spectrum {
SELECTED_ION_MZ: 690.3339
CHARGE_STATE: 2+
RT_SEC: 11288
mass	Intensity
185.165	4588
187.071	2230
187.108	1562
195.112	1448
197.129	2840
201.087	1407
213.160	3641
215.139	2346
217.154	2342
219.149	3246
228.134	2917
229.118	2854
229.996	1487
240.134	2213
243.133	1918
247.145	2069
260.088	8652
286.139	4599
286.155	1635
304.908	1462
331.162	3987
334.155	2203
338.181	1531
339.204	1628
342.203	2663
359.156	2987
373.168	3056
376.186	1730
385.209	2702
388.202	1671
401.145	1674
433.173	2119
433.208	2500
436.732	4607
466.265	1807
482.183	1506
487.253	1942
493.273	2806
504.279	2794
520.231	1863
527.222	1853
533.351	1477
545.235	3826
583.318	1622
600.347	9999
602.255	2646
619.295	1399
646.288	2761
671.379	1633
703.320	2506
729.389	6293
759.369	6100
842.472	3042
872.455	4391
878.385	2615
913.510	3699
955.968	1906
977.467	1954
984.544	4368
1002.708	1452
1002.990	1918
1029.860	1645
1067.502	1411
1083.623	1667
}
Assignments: {"y2+": 217.15, "b3+": 260.09, "a4+": 331.16, "b4+": 359.16, "y4-H2O+": 385.21, "b5-H2O+": 527.22, "b5+": 545.24, "b7+": 878.39}
Candidate: SGDVWWFVEGVV - high, 99%
Formula: C67H90N14O18
Theoretical neutral mass: 1378.6558 Da
Explained intensity: 17%
Neutral mass: 1378.653 Da
Order not fixed by the main ion series: S1-D3, W6-F7, V8-G10
Likely co-fragmented peptide: LM[Oxidation]GADAALLIVAALEPSQLR (3+), giving y5+ 600.35, b7+ 646.29, y6+ 729.39, b8+ 759.37, y7+ 842.47, b9+ 872.46, y8+ 913.51, y9+ 984.54, y10+ 1083.62

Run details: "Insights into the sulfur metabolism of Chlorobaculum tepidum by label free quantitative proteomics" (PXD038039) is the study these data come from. The biological source of the sample is Chlorobaculum tepidum TLS. The sample: material: whole cell lysate; time: 40 hours post incubation. Digestion of the proteins employed trypsin. Spectra were acquired by HCD fragmentation.